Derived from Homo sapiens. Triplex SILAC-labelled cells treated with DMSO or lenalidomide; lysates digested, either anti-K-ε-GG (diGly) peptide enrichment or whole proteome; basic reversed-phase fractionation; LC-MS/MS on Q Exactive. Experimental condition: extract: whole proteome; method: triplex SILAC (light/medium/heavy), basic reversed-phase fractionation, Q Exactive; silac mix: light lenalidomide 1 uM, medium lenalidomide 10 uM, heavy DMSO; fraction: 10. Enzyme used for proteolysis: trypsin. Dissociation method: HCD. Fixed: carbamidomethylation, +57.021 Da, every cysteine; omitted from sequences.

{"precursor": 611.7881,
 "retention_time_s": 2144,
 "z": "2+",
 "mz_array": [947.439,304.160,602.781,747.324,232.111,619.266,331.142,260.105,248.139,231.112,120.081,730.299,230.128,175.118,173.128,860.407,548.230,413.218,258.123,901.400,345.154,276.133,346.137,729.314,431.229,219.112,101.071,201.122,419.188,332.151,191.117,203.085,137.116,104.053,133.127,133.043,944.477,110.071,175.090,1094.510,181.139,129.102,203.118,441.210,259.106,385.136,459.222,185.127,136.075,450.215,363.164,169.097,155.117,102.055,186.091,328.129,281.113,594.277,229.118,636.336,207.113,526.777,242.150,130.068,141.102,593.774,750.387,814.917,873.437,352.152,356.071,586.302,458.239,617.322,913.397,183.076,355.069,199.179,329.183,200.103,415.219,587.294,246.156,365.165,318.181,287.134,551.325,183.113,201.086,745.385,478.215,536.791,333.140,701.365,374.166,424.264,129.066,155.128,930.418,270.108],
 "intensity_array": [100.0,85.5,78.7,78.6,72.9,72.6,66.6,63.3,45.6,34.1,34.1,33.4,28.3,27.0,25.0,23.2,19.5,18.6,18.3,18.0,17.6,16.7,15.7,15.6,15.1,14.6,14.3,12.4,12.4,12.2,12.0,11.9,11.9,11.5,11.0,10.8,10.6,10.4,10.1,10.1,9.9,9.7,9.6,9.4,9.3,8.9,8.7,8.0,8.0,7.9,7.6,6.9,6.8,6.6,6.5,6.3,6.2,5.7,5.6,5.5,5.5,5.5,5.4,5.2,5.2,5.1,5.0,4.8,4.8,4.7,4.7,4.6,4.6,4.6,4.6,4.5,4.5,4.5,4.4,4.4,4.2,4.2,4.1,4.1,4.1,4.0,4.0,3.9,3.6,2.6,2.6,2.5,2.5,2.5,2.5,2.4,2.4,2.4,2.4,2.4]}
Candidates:
1. QFSIQAEDER (secure)
Elemental formula: C51H79N15O20
Error: -0.8 ppm
Intensity explained: 56%
Protein: E3 ubiquitin-protein ligase TRIP12 (TRIP12, Q14669)
Position in protein: 1365-1374
Protein's organism: Homo sapiens
Peak assignments: {"y_1": 175.118, "y_2": 304.160, "y_3": 419.188, "y_4": 548.230, "y_5": 619.266, "y_6": 747.324, "y_6²⁺": 374.166, "y_7": 860.407, "y_8": 947.439, "y_9": 1094.510, "b_2": 276.133, "b_3": 363.164, "y_2-NH3": 287.134, "y_6-H2O": 729.314, "y_6-NH3": 730.299, "y_6-H2O²⁺": 365.165, "y_8-NH3": 930.418, "b_2-H2O": 258.123, "b_2-NH3": 259.106, "b_3-H2O": 345.154, "b_3-NH3": 346.137, "b_4-H2O": 458.239, "b_4-NH3": 459.222, "b_5-H2O": 586.302, "b_8-H2O": 901.400, "a_1": 101.071, "a_2": 248.139, "p-H2O²⁺": 602.781, "int SI-CO": 173.128, "int AE-H2O": 183.076, "int SI-H2O": 183.113, "int QA": 200.103, "int AE": 201.086, "int SI": 201.122, "int IQ": 242.150, "int SIQ": 329.183, "immonium E": 102.055, "immonium F": 120.081}